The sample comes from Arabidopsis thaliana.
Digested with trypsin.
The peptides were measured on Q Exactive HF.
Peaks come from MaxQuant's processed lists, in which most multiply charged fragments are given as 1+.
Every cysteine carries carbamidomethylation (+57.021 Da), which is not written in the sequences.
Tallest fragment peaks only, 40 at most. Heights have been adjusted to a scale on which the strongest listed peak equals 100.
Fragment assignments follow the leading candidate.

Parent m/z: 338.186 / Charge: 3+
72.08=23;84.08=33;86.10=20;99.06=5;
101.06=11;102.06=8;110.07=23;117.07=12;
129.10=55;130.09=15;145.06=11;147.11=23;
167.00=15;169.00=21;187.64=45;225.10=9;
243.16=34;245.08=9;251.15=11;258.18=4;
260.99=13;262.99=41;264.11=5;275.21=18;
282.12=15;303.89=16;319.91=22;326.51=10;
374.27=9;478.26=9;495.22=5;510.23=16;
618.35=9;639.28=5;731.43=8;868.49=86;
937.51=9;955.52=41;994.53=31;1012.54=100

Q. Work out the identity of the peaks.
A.
- prec, 1012.54
- y7, 868.49
- y1-H2O, 129.10
- y3^2+, 187.64
- y8, 955.52
- y4-H2O^2+, 243.16
- immonium K-NH3, 84.08
- immonium H, 110.07
- immonium V, 72.08
- y1, 147.11
- immonium L/I, 86.10
- y2, 275.21
- b5, 510.23
- y1-NH3, 130.09
- b3, 282.12
- a2, 117.07
- internal HL, 251.15
- b2, 145.06
- y5, 618.35
- y8^2+, 478.26
- y3, 374.27
- internal SH, 225.10
- y8-H2O, 937.51
- immonium E, 102.06
- y6, 731.43
- b3-H2O, 264.11
- b6, 639.28
- internal HLDE, 495.22
- y2-NH3, 258.18

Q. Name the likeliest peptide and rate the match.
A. GSHLDEVKK - 0.99

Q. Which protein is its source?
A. Phenylalanine ammonia-lyase 2 (PAL2, P45724), residues 39 to 47; the same sequence is also encoded elsewhere (other genes: 1).

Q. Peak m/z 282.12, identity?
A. m/z 282.12 is b3: the first 3 residues (GSH), charge 1+.